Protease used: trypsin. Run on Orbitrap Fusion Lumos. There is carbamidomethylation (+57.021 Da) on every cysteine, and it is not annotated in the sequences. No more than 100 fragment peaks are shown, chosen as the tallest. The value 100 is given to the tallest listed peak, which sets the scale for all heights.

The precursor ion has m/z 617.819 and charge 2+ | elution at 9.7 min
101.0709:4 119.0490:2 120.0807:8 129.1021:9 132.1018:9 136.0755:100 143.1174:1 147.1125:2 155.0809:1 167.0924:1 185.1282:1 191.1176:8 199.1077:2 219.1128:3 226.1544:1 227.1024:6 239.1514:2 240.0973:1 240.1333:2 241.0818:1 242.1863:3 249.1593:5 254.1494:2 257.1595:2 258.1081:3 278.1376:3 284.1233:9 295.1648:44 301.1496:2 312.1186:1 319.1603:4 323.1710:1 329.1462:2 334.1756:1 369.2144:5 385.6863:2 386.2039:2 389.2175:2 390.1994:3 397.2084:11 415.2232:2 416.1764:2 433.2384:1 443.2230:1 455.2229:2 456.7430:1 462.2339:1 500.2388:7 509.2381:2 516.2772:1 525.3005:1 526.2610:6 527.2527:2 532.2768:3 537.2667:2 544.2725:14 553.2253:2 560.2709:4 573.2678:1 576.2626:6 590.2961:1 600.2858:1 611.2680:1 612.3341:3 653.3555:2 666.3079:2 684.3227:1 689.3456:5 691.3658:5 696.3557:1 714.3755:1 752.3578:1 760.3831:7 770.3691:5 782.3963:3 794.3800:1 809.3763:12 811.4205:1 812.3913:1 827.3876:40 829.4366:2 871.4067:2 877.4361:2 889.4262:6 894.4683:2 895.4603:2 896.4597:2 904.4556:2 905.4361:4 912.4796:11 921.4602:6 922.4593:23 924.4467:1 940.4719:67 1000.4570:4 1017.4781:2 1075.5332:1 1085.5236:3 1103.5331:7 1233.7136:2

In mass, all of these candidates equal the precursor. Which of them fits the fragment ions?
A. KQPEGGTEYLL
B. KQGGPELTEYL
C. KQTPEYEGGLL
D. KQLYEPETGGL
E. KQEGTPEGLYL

E, i.e. KQEGTPEGLYL. The counts of b and y ions that match are 4 for A, 7 for B, 4 for C, 3 for D and 12 for E.

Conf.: near certain, 99%
Identified fragments: 101.07: imm. Q | 132.10: y1 | 136.08: imm. Y | 199.11: int TP | 227.10: int PE | 239.15: b2-H2O | 240.10: int QE-H2O | 240.13: b2-NH3 | 257.16: b2 | 258.11: int QE | 284.12: int PEG | 295.16: y2 | 334.18: int GLY | 385.69: b7++ | 386.20: b3 | 397.21: int PEGL | 416.18: int QEGT | 443.22: b4 | 516.28: a5 | 526.26: b5-H2O | 544.27: b5 | 560.27: int PEGLY | 691.37: y6 | 752.36: b7-H2O | 770.37: b7 | 809.38: b8-H2O | 827.39: b8 | 912.48: a9 | 922.46: b9-H2O | 940.47: b9 | 1075.53: a10 | 1085.52: b10-H2O | 1103.53: b10